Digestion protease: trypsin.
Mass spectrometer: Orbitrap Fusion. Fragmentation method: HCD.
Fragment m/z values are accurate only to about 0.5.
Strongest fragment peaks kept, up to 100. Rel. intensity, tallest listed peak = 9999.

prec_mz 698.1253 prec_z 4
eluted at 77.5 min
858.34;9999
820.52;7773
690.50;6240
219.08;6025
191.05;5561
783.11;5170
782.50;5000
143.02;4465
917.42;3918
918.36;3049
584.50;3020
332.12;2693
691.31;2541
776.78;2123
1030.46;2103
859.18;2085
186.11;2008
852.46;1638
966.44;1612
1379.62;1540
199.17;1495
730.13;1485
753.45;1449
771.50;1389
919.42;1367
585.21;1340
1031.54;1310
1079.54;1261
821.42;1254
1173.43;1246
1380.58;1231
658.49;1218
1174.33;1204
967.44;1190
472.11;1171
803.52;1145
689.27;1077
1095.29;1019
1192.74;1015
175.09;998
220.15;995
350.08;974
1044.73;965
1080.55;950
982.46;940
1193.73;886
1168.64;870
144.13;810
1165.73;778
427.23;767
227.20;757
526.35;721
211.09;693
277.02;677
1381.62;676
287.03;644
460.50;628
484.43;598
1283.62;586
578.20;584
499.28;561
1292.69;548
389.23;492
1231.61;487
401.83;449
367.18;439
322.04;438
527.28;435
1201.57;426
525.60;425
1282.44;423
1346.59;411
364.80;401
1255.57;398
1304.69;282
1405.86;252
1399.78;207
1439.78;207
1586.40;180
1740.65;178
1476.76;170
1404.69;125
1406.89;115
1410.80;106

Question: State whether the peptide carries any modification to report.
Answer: The answer is no.

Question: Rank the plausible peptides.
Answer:
* SMLLSAVGGREVPIPDHIDIYHLTR [0.99]

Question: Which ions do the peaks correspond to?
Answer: y1 at 175.09, a2 at 191.05, b2 at 219.08, b3 at 332.12, y3 at 389.23, y6²⁺ at 401.83, b4-H2O at 427.23, y4 at 526.35, y9²⁺ at 584.50, b6-H2O at 585.21, y5 at 689.27, y11²⁺ at 690.50, y20³⁺ at 753.45, y21³⁺ at 782.50, y22³⁺ at 820.52, y7 at 917.42, y8 at 1030.46, y8 M+1 at 1031.54, y18²⁺ at 1044.73, y21²⁺ at 1173.43, b22²⁺ at 1201.57, y11 at 1379.62, y11 M+1 at 1380.58, b14 at 1410.80

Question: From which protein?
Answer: ATP-binding cassette sub-family F member 2 (abcf2.S, A0A8J0SYL0), residues 120 to 144 (not unique: other genes encoding it, 2).